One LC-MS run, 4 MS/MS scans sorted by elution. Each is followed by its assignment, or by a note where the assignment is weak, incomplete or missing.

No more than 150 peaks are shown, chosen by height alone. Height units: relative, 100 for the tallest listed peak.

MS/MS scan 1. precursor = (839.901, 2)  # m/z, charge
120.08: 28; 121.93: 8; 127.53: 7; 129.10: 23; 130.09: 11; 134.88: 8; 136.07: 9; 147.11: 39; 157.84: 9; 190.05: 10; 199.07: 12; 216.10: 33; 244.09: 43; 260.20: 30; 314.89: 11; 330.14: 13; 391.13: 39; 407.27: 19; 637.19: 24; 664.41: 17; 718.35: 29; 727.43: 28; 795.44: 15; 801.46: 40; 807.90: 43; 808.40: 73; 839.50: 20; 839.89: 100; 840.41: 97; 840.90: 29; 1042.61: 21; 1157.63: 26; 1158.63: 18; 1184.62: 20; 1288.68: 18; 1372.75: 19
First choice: [Carbamidomethyl]-GEM[Oxidation]MDLQHGSLFLK
Estimated confidence: fair
Alternatives: GE[Carbamidomethyl]M[Oxidation]MDLQHGSLFLK (speculative)
The site of the modification is ambiguous.
Ions assigned, assuming the first:
immonium F	120.08
y(1)-H2O	129.10
y(1)-NH3	130.09
y(1)	147.11
a(2)	216.10
b(2)	244.09
y(2)	260.20
b(3)	391.13
y(3)	407.27
b(5)	637.19
y(6)	664.41
y(12)++	718.35
y(7)	801.46
prec-CH4SO++	807.90
prec-CH4SO++ isotope	808.40
y(9)	1042.61
y(10)	1157.63
y(10) isotope	1158.63
y(11)	1288.68

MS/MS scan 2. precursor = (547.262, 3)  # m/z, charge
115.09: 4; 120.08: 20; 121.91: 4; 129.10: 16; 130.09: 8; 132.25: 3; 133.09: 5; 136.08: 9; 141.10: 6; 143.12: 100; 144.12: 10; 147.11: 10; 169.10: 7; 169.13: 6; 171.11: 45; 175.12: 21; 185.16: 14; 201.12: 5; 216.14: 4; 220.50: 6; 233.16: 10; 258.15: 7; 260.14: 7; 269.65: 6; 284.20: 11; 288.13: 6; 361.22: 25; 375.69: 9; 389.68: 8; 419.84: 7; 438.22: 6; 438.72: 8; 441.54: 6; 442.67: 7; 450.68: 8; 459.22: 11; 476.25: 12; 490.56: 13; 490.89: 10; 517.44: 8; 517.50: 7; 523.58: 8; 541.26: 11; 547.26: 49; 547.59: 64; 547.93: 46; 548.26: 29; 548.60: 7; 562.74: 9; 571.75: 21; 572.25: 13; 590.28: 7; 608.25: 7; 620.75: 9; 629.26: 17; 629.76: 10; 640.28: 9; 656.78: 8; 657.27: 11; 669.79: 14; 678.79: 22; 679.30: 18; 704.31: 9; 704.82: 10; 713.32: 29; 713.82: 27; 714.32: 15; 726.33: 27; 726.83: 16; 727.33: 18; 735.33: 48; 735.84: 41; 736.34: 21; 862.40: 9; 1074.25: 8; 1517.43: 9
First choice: AVLVDLEPGTMDSVR and a calcium ion in place of two protons (+37.947 Da), position not fixed by the fragments
Estimated confidence: good
Ions assigned:
a(2)	143.12
a(2) isotope	144.12
b(2)	171.11
y(1)	175.12
b(3)	284.20
y(3)	361.22
y(4)-NH3	459.22
y(4)	476.25
y(13)+++	490.56
y(13)+++ isotope	490.89
y(14)+++	523.58
prec-H2O+++	541.26
prec+++	547.26
prec+++ isotope	547.59
prec+++ 2nd isotope	547.93
y(10)++	571.75
y(10)++ isotope	572.25
y(11)++	629.26
y(11)++ isotope	629.76
y(12)-H2O++	669.79
y(12)++	678.79
y(12)++ isotope	679.30
y(13)-H2O++	726.33
y(13)-H2O++ isotope	726.83
y(13)-H2O++ 2nd isotope	727.33
y(13)++	735.33
y(13)++ isotope	735.84
y(13)++ 2nd isotope	736.34

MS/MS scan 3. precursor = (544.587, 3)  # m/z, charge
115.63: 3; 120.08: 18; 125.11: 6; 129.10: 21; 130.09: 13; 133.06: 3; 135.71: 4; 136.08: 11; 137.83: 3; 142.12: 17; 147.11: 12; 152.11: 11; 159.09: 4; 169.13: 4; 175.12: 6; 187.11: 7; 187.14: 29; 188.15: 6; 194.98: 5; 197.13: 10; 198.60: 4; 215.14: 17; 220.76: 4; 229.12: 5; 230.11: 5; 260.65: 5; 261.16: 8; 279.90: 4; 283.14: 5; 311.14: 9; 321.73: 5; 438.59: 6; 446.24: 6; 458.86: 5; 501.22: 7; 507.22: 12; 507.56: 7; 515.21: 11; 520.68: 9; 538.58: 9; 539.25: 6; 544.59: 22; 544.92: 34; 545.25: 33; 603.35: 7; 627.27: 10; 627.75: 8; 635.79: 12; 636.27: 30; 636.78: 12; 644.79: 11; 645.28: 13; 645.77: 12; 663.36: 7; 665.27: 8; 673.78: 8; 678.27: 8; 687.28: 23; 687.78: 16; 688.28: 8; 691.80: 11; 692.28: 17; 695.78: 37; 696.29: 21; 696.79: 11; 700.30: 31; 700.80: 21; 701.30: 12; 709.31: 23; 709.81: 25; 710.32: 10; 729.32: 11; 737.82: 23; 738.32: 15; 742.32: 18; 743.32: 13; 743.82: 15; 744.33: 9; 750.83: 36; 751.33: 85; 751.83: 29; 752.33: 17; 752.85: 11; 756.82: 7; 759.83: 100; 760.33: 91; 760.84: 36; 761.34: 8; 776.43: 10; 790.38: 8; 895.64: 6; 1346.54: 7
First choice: LTEEEFIEGTLANK with a calcium ion in place of two protons (+37.947 Da); the site is not settled
Estimated confidence: tentative
Ions assigned:
immonium F	120.08
y(1)-H2O	129.10
y(1)-NH3	130.09
y(1)	147.11
a(2)	187.14
a(2) isotope	188.15
b(2)-H2O	197.13
b(2)	215.14
y(2)	261.16
prec-H2O+++	538.58
prec+++	544.59
prec+++ isotope	544.92
prec+++ 2nd isotope	545.25
y(6)	603.35
y(11)-H2O++	635.79
y(11)-NH3++	636.27
y(11)-NH3++ isotope	636.78
y(11)++	644.79
y(12)-H2O++	700.30
y(12)-H2O++ isotope	700.80
y(12)-H2O++ 2nd isotope	701.30
y(12)++	709.31
y(12)++ isotope	709.81
y(12)++ 2nd isotope	710.32
y(13)-H2O++	750.83
y(13)-NH3++	751.33
y(13)-NH3++ isotope	751.83
y(13)-NH3++ 2nd isotope	752.33
y(13)++	759.83
y(13)++ isotope	760.33
y(13)++ 2nd isotope	760.84
y(13)++ 3rd isotope	761.34

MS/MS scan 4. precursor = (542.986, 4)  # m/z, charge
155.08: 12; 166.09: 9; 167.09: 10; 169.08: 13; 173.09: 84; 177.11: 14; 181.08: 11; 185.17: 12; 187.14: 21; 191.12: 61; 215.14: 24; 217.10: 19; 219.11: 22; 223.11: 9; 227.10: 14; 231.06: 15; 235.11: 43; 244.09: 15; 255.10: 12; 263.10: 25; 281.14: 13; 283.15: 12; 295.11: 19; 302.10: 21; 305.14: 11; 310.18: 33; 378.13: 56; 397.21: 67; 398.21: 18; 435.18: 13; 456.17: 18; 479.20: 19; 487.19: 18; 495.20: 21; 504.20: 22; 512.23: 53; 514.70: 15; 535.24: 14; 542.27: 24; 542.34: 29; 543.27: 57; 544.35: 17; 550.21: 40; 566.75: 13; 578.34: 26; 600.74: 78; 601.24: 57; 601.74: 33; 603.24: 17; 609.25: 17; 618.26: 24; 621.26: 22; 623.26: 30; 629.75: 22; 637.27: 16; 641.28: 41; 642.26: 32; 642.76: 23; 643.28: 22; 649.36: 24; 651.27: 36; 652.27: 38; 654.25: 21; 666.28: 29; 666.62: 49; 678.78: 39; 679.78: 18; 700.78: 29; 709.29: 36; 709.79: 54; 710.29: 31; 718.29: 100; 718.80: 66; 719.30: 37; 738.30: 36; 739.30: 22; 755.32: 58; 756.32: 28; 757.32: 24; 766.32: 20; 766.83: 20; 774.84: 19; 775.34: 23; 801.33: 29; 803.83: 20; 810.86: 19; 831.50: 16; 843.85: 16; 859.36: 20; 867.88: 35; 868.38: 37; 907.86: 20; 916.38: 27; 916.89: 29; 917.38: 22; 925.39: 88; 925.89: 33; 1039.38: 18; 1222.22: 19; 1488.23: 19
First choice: TAFDDAIAELDTLNEDSYK and a calcium ion in place of two protons (+37.947 Da), position not fixed by the fragments
Estimated confidence: good
Ions assigned:
b(2)-H2O	155.08
b(2)	173.09
internal-TL-CO	187.14
internal-AF-CO	191.12
internal-TL	215.14
internal-AF	219.11
internal-DD	231.06
internal-FD-CO	235.11
internal-NE	244.09
internal-FD	263.10
internal-DDA	302.10
y(2)	310.18
internal-FDD	378.13
y(3)	397.21
y(3) isotope	398.21
y(4)	512.23
b(5)	550.21
b(6)-H2O	603.24
y(10)-H2O++	609.25
y(10)++	618.26
b(6)	621.26
y(5)-H2O	623.26
y(5)	641.28
y(12)-H2O++	709.29
y(12)-H2O++ isotope	709.79
y(12)-H2O++ 2nd isotope	710.29
y(6)-NH3	738.30
y(6)-NH3 isotope	739.30
y(6)	755.32
y(6) isotope	756.32
y(6) 2nd isotope	757.32
y(13)++	774.84
y(13)++ isotope	775.34
y(15)-NH3++	859.36
y(15)++	867.88
y(15)++ isotope	868.38
y(16)-H2O++	916.38
y(16)++	925.39
y(16)++ isotope	925.89

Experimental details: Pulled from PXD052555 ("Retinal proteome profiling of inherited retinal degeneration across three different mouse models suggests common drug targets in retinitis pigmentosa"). Origin (species): Mus musculus. Recorded for this sample: material: retina; genotype: wild type; health: healthy; time: postnatal day 38; setting: dark rearing to postnatal day 28, then cyclic light rearing for 9 days; sex: female. The sample was digested using trypsin. Precursors were fragmented using HCD; instrument: Q Exactive.